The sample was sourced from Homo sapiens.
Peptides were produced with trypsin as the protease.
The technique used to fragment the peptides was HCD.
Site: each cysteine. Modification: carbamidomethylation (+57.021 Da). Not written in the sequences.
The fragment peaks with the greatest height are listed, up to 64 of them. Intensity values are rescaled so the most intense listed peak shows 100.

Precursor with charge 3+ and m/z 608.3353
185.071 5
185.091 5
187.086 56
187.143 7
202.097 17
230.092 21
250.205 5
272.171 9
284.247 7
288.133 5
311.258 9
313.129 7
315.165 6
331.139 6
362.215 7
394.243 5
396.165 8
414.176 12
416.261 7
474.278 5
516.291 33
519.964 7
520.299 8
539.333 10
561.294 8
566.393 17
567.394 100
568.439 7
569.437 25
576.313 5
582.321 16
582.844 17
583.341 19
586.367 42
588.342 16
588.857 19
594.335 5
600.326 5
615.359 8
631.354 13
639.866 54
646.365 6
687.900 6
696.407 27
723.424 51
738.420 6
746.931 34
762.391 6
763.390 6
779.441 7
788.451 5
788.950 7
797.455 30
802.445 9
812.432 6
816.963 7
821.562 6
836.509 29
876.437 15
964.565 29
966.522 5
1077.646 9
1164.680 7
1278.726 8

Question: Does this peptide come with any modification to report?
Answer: Yes. Modification entry: carbamylation on the N-terminus.

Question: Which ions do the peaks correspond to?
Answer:
ion	m/z
a1	202.097
b1	230.092
b2-H2O	313.129
int LNS	315.165
b2	331.139
y6++	362.215
b3-H2O	414.176
y3	416.261
y8-NH3++	474.278
y9++	539.333
y10++	582.844
y10++ isotope	583.341
y5	586.367
y11-NH3++	631.354
y11++	639.866
y12-NH3++	687.900
y12++	696.407
y6	723.424
y13-NH3++	738.420
y13++	746.931
y14-H2O++	788.451
y14-H2O++ isotope	788.950
y14++	797.455
y7	836.509
y8	964.565
y9	1077.646
y10	1164.680
y11	1278.726

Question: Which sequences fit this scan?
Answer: (carb)-WTTLNSLQLHGLQLR
ID confidence: confident, 99%

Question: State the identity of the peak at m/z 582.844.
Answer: Ion y10++ is the peak at m/z 582.844: the last 10 residues (SLQLHGLQLR), charge 2+.

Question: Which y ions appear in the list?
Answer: y3, y5, y6, y7, y8, y9, y10, y11, y12, y13 and y14.

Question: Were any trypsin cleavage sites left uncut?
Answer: Missed sites: 0.